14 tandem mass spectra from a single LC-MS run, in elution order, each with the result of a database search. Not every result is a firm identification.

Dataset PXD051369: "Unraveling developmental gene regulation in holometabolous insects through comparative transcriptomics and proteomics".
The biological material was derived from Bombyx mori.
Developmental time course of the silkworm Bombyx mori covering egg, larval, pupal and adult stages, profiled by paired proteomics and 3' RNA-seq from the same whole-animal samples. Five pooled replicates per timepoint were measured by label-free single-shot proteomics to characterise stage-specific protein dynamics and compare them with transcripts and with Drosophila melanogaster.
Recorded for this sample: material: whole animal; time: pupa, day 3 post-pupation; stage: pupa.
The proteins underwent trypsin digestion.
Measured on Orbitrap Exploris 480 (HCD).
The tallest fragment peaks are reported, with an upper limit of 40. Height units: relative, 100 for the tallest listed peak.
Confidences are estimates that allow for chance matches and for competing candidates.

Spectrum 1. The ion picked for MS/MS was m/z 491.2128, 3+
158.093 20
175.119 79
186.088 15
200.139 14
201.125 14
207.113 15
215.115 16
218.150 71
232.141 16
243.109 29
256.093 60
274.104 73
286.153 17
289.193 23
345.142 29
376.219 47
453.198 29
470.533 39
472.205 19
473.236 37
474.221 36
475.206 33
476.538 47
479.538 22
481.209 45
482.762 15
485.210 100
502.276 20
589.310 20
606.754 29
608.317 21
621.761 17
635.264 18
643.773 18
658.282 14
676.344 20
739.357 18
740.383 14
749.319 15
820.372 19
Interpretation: no peptide assigned

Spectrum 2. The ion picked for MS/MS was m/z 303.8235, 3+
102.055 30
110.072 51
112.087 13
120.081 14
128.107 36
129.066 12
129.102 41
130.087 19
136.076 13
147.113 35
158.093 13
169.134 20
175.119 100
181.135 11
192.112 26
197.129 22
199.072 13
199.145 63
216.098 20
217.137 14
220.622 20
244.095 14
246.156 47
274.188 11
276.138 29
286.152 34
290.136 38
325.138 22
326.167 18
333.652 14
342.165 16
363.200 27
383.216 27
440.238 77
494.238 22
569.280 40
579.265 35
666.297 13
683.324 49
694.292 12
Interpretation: not identified

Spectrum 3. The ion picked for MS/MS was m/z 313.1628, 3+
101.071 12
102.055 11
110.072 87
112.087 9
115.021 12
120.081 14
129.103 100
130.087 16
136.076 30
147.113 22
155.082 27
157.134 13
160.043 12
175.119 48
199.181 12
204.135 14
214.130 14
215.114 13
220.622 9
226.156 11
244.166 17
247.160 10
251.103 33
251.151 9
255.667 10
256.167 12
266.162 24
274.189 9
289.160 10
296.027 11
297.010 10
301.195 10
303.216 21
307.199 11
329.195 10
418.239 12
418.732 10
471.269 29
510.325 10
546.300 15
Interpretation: not identified

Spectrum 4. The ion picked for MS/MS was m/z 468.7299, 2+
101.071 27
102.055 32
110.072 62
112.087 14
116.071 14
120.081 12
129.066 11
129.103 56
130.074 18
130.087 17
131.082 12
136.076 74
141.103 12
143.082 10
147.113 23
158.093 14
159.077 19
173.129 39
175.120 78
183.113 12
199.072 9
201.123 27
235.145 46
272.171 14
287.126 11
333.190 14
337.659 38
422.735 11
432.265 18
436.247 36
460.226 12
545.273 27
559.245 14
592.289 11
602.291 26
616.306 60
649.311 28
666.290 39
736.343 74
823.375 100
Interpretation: ISSGC[+57.0215]GVTR 90%
Ion assignments:
101.071 27 ?
102.055 32 ?
110.072 62 ?
112.087 14 R-17 immonium
116.071 14 ?
120.081 12 ?
129.066 11 ?
129.103 56 ?
130.074 18 ?
130.087 17 ?
131.082 12 ?
136.076 74 ?
141.103 12 ?
143.082 10 ?
147.113 23 ?
158.093 14 y(1)-17
159.077 19 ?
173.129 39 a(2)
175.120 78 y(1)
183.113 12 b(2)-18
199.072 9 ?
201.123 27 b(2)
235.145 46 ?
272.171 14 ?
287.126 11 ?
333.190 14 ?
337.659 38 ?
422.735 11 ?
432.265 18 ?
436.247 36 ?
460.226 12 ?
545.273 27 ?
559.245 14 ?
592.289 11 y(5)
602.291 26 ?
616.306 60 ?
649.311 28 y(6)
666.290 39 ?
736.343 74 y(7)
823.375 100 y(8)

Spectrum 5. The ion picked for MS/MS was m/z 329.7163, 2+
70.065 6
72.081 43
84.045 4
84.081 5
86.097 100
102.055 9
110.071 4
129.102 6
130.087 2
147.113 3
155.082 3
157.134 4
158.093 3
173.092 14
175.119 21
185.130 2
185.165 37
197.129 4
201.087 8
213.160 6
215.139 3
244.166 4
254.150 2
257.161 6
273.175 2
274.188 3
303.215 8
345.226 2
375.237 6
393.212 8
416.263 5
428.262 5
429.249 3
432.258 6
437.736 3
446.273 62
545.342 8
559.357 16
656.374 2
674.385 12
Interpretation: no peptide assigned

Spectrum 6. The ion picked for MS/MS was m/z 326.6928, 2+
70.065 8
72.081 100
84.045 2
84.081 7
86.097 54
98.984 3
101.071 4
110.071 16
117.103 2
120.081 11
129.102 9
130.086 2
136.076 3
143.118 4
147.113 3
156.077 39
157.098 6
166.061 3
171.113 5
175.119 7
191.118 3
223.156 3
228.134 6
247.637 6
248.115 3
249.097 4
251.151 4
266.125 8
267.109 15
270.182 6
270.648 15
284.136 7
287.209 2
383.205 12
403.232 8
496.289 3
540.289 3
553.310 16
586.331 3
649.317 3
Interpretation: no reliable match

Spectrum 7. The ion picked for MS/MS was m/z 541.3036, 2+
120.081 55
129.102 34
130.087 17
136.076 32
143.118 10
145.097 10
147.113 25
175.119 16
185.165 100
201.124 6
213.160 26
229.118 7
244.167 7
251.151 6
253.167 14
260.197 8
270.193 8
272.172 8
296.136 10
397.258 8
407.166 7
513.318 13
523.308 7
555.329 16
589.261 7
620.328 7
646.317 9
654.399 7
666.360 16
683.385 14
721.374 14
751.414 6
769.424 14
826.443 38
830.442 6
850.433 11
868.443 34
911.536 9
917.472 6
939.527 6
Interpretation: unassigned
Some peaks fit a peptide that may have been co-isolated: LRPSSLDGLQSAHLK, charge 3, m/z 541.31; its peaks: y(1) 147.11, y(2) 260.20, b(2) 270.19, y(3) 397.26, y(5) 555.33, y(6) 683.39, b(7) 769.42, b(8) 826.44, b(9) 939.53

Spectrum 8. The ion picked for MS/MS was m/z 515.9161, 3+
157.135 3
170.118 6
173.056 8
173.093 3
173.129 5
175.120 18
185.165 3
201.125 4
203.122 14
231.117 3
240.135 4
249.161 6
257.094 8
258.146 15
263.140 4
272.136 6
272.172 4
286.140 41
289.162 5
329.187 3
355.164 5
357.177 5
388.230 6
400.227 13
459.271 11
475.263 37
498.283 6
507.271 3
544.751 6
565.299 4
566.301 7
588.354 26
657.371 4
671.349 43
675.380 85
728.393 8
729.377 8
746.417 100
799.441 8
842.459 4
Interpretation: unassigned

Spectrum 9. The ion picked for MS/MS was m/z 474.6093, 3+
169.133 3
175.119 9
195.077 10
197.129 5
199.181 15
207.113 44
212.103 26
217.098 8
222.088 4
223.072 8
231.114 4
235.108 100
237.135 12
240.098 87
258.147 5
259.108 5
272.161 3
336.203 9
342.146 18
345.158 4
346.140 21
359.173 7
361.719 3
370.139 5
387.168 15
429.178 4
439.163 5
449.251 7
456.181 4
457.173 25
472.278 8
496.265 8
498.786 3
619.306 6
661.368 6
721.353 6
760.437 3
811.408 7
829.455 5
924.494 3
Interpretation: IITGLLSVEPSHR 60%
Ion assignments:
169.133 3 ?
175.119 9 y(1)
195.077 10 ?
197.129 5 ?
199.181 15 a(2)
207.113 44 ?
212.103 26 ?
217.098 8 ?
222.088 4 ?
223.072 8 ?
231.114 4 ?
235.108 100 ?
237.135 12 ?
240.098 87 ?
258.147 5 ?
259.108 5 ?
272.161 3 ?
336.203 9 ?
342.146 18 ?
345.158 4 ?
346.140 21 ?
359.173 7 ?
361.719 3 ?
370.139 5 ?
387.168 15 ?
429.178 4 ?
439.163 5 ?
449.251 7 ?
456.181 4 ?
457.173 25 ?
472.278 8 ?
496.265 8 y(4)
498.786 3 ?
619.306 6 ?
661.368 6 ?
721.353 6 ?
760.437 3 ?
811.408 7 y(7)
829.455 5 ?
924.494 3 y(8)
Likely co-fragmented peptide: VHVPVEVHVPAPYPVEK, charge 4, m/z 474.76; its peaks: b(2) 237.14, b(3) 336.20, y(4) 472.28, b(6) 661.37, b(7) 760.44

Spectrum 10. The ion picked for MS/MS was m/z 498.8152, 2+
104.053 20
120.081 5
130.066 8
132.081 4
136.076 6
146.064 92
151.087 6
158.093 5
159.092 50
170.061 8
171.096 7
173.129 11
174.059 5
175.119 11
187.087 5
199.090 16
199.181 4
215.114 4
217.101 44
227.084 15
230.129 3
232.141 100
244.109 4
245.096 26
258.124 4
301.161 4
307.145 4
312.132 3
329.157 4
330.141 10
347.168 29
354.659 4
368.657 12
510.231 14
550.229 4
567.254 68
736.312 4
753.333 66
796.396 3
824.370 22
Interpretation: no peptide assigned

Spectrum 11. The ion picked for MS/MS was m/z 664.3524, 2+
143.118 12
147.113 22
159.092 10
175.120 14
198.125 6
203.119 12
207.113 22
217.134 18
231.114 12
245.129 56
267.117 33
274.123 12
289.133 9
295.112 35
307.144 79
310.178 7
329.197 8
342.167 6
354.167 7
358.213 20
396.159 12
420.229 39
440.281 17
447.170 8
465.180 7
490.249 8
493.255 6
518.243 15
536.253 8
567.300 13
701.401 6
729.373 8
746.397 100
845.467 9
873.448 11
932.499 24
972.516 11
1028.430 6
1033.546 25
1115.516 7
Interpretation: unassigned
Some peaks fit a peptide that may have been co-isolated: M[+15.9949]FTSVPGVFGNR, charge 2, m/z 664.33; its peaks: y(1) 175.12, b(2) 295.11, b(3) 396.16, y(4) 493.26, y(7) 746.40, y(8) 845.47, y(9) 932.50, y(10) 1033.55

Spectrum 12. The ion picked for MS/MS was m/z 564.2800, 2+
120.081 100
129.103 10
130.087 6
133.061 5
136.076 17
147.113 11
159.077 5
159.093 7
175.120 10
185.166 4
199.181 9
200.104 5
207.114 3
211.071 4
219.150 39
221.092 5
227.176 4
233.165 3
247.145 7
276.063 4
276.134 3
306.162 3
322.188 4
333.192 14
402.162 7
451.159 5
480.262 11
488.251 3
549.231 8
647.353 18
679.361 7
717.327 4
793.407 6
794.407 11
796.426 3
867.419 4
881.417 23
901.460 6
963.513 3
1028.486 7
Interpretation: VFSDAQFWK 95%
Ion assignments:
120.081 100 F immonium
129.103 10 y(1)-18
130.087 6 y(1)-17
133.061 5 ?
136.076 17 ?
147.113 11 y(1)
159.077 5 ?
159.093 7 W immonium
175.120 10 ?
185.166 4 ?
199.181 9 ?
200.104 5 AQ internal
207.114 3 ?
211.071 4 ?
219.150 39 a(2)
221.092 5 ?
227.176 4 ?
233.165 3 ?
247.145 7 b(2)
276.063 4 ?
276.134 3 QF internal
306.162 3 ?
322.188 4 ?
333.192 14 y(2)
402.162 7 SDAQ internal
451.159 5 ?
480.262 11 y(3)
488.251 3 ?
549.231 8 ?
647.353 18 ?
679.361 7 y(5)
717.327 4 ?
793.407 6 ?
794.407 11 ?
796.426 3 ?
867.419 4 ?
881.417 23 y(7)
901.460 6 ?
963.513 3 ?
1028.486 7 y(8)

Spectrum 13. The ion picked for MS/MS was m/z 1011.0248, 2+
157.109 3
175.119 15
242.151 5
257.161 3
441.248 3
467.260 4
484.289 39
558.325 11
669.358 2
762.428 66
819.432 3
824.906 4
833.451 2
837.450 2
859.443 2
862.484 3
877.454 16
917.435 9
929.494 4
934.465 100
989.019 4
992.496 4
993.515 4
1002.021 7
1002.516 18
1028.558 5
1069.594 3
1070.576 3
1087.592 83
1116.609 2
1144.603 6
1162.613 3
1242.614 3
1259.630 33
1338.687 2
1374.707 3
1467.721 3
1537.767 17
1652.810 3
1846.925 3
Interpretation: IQQAIENDYLFQPSNIK 90%
Ion assignments:
157.109 3 ?
175.119 15 ?
242.151 5 b(2)
257.161 3 ?
441.248 3 b(4)
467.260 4 ?
484.289 39 ?
558.325 11 y(5)
669.358 2 y(6)-17
762.428 66 ?
819.432 3 ?
824.906 4 ?
833.451 2 y(7)
837.450 2 ?
859.443 2 ?
862.484 3 ?
877.454 16 ?
917.435 9 ?
929.494 4 ?
934.465 100 ?
989.019 4 ?
992.496 4 ?
993.515 4 ?
1002.021 7 prec-18^2+
1002.516 18 prec-17^2+
1028.558 5 ?
1069.594 3 ?
1070.576 3 ?
1087.592 83 ?
1116.609 2 ?
1144.603 6 ?
1162.613 3 ?
1242.614 3 ?
1259.630 33 ?
1338.687 2 y(11)
1374.707 3 ?
1467.721 3 y(12)
1537.767 17 ?
1652.810 3 ?
1846.925 3 ?

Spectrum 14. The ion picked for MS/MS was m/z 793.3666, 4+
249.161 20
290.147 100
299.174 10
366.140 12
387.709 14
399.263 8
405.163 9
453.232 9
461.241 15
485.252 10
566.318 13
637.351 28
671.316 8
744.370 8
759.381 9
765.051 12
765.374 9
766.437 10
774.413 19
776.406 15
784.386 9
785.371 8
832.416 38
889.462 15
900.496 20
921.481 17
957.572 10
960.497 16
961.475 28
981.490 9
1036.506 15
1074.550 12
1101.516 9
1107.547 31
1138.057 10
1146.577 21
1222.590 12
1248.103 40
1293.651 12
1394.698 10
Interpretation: no peptide assigned